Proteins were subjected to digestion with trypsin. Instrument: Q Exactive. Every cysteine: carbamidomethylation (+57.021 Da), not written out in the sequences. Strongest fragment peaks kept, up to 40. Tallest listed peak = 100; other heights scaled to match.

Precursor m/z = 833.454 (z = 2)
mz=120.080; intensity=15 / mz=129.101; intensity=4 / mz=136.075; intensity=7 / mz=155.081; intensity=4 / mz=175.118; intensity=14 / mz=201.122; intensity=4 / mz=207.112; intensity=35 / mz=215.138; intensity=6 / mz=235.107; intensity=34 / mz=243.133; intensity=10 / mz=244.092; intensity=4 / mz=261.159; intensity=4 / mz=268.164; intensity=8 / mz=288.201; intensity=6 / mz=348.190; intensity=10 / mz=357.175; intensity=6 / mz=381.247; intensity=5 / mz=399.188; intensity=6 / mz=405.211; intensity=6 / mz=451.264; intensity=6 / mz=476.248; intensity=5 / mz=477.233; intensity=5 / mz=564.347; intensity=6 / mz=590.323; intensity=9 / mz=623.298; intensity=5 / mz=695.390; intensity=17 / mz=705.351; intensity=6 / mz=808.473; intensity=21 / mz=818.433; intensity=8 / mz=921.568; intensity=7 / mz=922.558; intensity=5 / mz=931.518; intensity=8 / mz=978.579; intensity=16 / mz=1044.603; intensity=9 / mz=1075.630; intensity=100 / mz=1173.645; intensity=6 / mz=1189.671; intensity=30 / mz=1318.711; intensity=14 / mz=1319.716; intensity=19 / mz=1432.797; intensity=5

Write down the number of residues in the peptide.
The peptide has 14 residues.

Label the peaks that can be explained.
mz,ion
175.118,y1 +R
288.201,y2 +L
451.264,y3 +Y
564.347,y4 +L
695.390,y5 +M
808.473,y6 +I
978.579,y8 +GL
1075.630,y9 +P
1189.671,y10 +N
1318.711,y11 +E
235.107,b2 +SF
348.190,b3 +L
477.233,b4 +E
207.112,a2
155.081,int(PG)
215.138,int(LE-CO)
243.133,int(LE)
244.092,int(EN)
261.159,int(FL)
268.164,int(PGL)
357.175,int(LEN)
381.247,int(PGLI)
120.080,immonium F
136.075,immonium Y
1319.716,y11 isotope

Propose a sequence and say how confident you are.
#1 SFLENPGLIMLYLR, 99%

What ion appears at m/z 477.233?
Ion b4 is the peak at m/z 477.233: the first 4 residues (SFLE), charge 1+.

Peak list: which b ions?
b2, b3 and b4.

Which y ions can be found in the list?
y1, y2, y3, y4, y5, y6, y8, y9, y10 and y11.